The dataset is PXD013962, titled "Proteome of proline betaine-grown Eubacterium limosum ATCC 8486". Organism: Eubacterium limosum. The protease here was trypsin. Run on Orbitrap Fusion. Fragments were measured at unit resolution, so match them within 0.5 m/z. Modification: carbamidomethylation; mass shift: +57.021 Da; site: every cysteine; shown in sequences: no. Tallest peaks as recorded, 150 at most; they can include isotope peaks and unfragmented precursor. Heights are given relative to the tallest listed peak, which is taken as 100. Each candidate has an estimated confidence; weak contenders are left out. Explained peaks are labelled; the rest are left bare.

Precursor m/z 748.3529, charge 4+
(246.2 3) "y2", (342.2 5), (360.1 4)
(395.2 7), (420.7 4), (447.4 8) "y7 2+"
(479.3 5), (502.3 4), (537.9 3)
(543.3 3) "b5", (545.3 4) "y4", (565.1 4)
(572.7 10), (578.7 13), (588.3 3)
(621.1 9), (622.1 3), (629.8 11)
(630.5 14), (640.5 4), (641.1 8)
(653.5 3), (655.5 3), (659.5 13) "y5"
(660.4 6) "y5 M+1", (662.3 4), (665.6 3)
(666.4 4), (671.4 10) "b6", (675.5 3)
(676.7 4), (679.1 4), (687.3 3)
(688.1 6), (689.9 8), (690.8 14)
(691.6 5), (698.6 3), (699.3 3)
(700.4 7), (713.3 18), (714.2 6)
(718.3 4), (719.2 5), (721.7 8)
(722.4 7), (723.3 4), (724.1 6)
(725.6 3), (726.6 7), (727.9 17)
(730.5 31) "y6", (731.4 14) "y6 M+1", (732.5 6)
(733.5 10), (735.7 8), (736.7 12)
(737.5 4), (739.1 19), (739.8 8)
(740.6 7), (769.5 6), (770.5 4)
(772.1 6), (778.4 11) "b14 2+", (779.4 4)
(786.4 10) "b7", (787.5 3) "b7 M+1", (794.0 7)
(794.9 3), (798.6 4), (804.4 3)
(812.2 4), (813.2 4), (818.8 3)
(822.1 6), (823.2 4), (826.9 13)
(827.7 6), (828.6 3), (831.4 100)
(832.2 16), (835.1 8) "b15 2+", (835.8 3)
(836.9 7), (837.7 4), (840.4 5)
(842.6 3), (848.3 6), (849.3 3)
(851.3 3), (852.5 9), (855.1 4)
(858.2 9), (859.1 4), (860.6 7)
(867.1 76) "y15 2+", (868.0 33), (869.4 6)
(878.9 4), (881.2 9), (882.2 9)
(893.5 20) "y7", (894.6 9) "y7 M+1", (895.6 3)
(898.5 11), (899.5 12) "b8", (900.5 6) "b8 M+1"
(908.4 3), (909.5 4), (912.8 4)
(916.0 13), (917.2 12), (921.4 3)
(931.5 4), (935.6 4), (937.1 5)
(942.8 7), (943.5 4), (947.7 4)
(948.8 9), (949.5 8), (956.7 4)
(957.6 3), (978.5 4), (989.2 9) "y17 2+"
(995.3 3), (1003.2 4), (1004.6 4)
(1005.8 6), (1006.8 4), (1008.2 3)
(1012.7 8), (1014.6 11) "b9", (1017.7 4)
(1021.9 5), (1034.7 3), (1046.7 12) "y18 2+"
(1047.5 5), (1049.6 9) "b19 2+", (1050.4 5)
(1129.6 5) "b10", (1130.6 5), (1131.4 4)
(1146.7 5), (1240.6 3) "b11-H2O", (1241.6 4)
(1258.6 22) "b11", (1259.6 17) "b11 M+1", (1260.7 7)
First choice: VLESNQDLDDEPEAINEDAYANWIVK [90%]
PTMs: none; Chemical formula: C130H196N32O49; Theoretical neutral mass: 2989.3829 Da; Precursor mass error: -0.1 ppm; Share of listed intensity explained: 28%; Bonds covered: 14 of 25; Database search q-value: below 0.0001; Measured neutral mass: 2989.382 Da; Order not fixed by the main ion series: V1-N5, P12-A14, N16-A19, W23-I24, V25-K26